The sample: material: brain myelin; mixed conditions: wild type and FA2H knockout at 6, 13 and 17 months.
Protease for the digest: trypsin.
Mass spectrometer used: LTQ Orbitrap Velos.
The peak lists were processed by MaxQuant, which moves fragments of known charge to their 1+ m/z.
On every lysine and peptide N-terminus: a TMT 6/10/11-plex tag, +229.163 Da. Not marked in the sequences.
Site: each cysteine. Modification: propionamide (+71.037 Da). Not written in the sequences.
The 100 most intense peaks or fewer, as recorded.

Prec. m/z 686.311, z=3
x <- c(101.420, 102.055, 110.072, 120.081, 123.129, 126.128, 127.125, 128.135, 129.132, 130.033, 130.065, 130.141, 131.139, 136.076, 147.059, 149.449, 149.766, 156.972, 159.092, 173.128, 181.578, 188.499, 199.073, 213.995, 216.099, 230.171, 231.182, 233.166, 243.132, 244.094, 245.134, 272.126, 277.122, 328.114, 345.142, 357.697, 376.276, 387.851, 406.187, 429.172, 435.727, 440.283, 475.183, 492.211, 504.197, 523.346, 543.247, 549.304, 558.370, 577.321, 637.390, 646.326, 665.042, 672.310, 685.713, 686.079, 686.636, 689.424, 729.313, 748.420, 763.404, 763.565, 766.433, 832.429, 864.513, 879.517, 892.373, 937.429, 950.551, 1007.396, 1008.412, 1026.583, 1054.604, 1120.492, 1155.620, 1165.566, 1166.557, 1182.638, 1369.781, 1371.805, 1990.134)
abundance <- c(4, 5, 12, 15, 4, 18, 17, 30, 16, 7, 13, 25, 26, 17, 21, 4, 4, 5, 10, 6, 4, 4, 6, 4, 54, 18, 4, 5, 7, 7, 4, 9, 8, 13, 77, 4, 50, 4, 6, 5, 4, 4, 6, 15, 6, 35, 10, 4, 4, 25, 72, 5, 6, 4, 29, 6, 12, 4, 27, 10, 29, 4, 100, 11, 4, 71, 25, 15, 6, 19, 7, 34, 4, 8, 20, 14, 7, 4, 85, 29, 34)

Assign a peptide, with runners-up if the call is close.
FAEWCLDYGEHGCR
Est. probability: 99%
Competing matches: -

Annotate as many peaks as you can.
406.187 [y(3)+], 543.247 [y(4)+], 272.126 [y(4)++], 729.313 [y(6)+], 892.373 [y(7)+], 1007.396 [y(8)+], 504.197 [y(8)++], 1120.492 [y(9)+], 577.321 [b(3)+], 763.404 [b(4)+], 937.429 [b(5)+], 1165.566 [b(7)+], 102.055 [immonium E], 110.072 [immonium H], 120.081 [immonium F], 136.076 [immonium Y], 159.092 [immonium W], 230.171 [whole tag], 126.128 [tag reporter], 127.125 [tag reporter], 128.135 [tag reporter], 129.132 [tag reporter], 130.141 [tag reporter], 131.139 [tag reporter]

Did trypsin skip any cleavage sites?
Count: 0.

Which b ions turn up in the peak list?
b3, b4, b5 and b7.

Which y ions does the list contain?
y3, y4, y6, y7, y8 and y9.